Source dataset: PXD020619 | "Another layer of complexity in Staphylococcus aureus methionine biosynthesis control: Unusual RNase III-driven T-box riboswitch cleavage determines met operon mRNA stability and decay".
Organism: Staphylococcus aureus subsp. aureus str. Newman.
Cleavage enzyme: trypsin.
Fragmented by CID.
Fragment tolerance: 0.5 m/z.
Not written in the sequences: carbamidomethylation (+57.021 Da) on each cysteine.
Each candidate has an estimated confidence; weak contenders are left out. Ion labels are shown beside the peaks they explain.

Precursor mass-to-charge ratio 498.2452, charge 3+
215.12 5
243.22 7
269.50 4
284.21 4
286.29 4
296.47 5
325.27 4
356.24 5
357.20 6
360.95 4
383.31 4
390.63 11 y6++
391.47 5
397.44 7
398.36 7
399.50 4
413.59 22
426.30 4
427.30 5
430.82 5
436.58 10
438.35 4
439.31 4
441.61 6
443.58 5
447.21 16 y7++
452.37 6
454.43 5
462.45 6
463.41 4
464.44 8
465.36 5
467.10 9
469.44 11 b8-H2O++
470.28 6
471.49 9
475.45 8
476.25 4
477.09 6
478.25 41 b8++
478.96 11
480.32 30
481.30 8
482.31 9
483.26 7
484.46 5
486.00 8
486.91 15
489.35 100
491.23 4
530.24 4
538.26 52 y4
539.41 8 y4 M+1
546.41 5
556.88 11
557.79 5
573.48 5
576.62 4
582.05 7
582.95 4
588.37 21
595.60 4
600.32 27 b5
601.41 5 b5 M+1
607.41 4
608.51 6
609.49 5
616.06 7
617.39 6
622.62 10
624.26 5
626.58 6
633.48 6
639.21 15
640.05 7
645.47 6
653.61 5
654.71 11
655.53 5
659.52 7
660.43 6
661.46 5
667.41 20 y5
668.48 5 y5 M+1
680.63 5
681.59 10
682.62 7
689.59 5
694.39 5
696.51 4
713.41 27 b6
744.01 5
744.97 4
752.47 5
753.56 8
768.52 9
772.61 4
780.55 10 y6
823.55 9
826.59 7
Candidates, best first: {"KCDPVILEPM[+15.9949]M[+15.9949]K": 0.95}
Formula: C63H109N15O20S3
Calculated mass: 1491.7135 Da
Mass error: +0.2 ppm
Share of listed intensity explained: 25%
Backbone bonds with an ion: 4 of 11
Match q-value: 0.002
Taxon: Staphylococcus aureus
Residues whose order the peaks leave open: K1-V5, P9-K12